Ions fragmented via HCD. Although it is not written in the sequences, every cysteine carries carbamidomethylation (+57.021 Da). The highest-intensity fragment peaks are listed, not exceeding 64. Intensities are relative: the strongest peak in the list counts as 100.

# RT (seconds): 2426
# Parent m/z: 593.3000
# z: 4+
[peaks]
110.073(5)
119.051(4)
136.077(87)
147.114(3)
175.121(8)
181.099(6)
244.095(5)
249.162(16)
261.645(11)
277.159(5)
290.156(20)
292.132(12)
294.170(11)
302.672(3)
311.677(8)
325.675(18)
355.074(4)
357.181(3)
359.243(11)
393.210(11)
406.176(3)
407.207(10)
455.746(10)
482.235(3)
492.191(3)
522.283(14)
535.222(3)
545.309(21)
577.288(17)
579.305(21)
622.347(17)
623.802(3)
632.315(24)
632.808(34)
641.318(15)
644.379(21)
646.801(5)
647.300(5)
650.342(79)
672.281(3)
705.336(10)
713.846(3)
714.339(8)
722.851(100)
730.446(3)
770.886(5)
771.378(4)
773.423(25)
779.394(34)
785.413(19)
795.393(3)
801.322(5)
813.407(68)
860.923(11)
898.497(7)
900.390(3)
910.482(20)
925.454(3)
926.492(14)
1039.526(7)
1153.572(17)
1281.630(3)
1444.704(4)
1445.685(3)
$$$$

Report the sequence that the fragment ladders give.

The precursor appears at m/z 593.3000 with charge 4+; its neutral mass is 2369.171 Da.

Start at 19.018 (water plus a proton) and follow the y series from the C-terminus:
y1 175.121: +156.103 = R
y3 359.243: +184.122 = a gap, perhaps A + L/I
y ion 545.309: +186.066 = a gap, perhaps W, or A + D, or E + G
y ion 644.379: +99.070 = V
y ion 773.423: +129.044 = E
y ion 910.482: +137.059 = H
y ion 1039.526: +129.044 = E
y ion 1153.572: +114.046 = N
y ion 1281.630: +128.058 = Q
y ion 1444.704: +163.074 = Y
Subtracting the last y ion from MH+: 925.47 = residues not identified by this step

The b ions, taken from the N-terminus, build up from a proton (1.007):
b2 294.170: +293.163 = a gap, perhaps H + R
b4 522.283: +228.113 = a gap, perhaps D + L/I, or E + V, or M + P
b5 579.305: +57.022 = G
b6 650.342: +71.037 = A
b7 813.407: +163.065 = Y
b8 926.492: +113.085 = L/I

Partial sequence: (293.163 Da)(228.113 Da)GAYLYQNEHEV(186.066 Da)(184.122 Da)R. L stands for leucine or isoleucine, which have the same mass.

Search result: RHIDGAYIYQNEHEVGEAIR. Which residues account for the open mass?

RH weighs 293.160, for the gap of 293.163.
ID weighs 228.111, for the gap of 228.113.
GE weighs 186.064, for the gap of 186.066.
AI weighs 184.121, for the gap of 184.122.
Calculated mass 2369.151 Da; observed 2369.171 Da.

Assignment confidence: 99%
Fragment matches:
- 175.12: y1
- 359.24: y3
- 545.31: y5
- 644.38: y6
- 773.42: y7
- 910.48: y8
- 455.75: y8++
- 1039.53: y9
- 1153.57: y10
- 577.29: y10++
- 1281.63: y11
- 641.32: y11++
- 1444.70: y12
- 722.85: y12++
- 482.24: y12+++
- 779.39: y13++
- 860.92: y14++
- 294.17: b2
- 522.28: b4
- 261.65: b4++
- 579.31: b5
- 290.16: b5++
- 650.34: b6
- 325.68: b6++
- 813.41: b7
- 407.21: b7++
- 926.49: b8
- 632.32: y11-H2O++
- 632.81: y11-NH3++
- 713.85: y12-H2O++
- 714.34: y12-NH3++
- 770.89: y13-NH3++
- 795.39: b7-H2O
- 622.35: a6
- 785.41: a7
- 898.50: a8
- 244.10: internal NE
- 249.16: internal YI-CO
- 277.16: internal YI
- 292.13: internal YQ
- 357.18: internal IDGA
- 406.18: internal YQN
- 535.22: internal YQNE
- 110.07: imm(H)
- 136.08: imm(Y)